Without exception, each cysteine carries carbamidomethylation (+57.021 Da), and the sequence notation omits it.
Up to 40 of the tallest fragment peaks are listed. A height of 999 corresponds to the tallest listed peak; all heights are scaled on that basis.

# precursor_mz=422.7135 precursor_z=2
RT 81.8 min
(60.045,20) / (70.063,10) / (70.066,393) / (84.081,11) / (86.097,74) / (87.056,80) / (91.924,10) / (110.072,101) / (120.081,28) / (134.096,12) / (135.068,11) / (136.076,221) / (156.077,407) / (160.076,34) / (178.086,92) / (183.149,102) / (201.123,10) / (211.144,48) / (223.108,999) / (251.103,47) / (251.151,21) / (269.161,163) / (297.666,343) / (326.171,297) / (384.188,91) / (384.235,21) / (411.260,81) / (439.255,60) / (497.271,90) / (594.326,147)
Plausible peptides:
#1 SYPLDIH (0.98)
Chemical formula: C39H57N9O12; Calculated monoisotopic mass: 843.4127 Da; Mass error: -0.3 ppm; Backbone bonds with an ion: 5 of 6; Measured neutral mass: 843.412 Da
Identified fragments: 223.108 = a2 | 156.077 = y1 | 70.066 = imm. P | 297.666 = y5^2+ | 326.171 = int. PLD | 136.076 = imm. Y | 269.161 = y2 | 594.326 = y5 | 183.149 = int. PL-CO | 110.072 = imm. H | 384.188 = y3 | 497.271 = y4 | 86.097 = imm. L/I | 439.255 = int. PLDI | 211.144 = int. PL | 251.103 = b2 | 251.151 = y2-H2O | 60.045 = a1

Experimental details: Proteolysis: trypsin. MS instrument: Q Exactive | fragmentation: HCD.